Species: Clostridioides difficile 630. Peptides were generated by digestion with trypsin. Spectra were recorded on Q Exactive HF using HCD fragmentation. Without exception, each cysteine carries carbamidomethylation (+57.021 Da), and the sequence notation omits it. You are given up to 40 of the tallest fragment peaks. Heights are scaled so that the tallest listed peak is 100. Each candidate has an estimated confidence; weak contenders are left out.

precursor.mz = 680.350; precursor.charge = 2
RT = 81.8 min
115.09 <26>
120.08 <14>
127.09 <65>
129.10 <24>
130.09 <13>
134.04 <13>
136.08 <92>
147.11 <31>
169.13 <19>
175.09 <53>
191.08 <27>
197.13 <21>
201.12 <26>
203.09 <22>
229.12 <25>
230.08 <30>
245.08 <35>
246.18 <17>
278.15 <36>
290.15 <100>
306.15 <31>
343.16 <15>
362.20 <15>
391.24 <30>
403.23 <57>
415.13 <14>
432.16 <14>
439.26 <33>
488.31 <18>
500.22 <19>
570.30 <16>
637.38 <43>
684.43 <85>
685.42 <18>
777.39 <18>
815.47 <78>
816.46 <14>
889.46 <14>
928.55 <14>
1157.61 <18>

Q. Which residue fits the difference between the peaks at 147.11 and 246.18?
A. Peak-to-peak difference 99.07; matches valine (V), residue mass 99.07.

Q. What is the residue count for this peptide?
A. 12 residues long.

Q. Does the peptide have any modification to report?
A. No, none.

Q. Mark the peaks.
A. y1 (147.11); y2 (246.18); y4 (488.31); y6 (684.43); y7 (815.47); y8 (928.55); b2 (203.09); b4 (432.16); y1-H2O (129.10); y1-NH3 (130.09); b4-NH3 (415.13); a2 (175.09); internal-DNI (343.16); internal-PVLE (439.26)

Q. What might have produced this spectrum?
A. AMDNIMPVLEVK - 90%

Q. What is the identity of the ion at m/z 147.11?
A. That's y1 at m/z 147.11, in other words the last residue (K), charge 1+.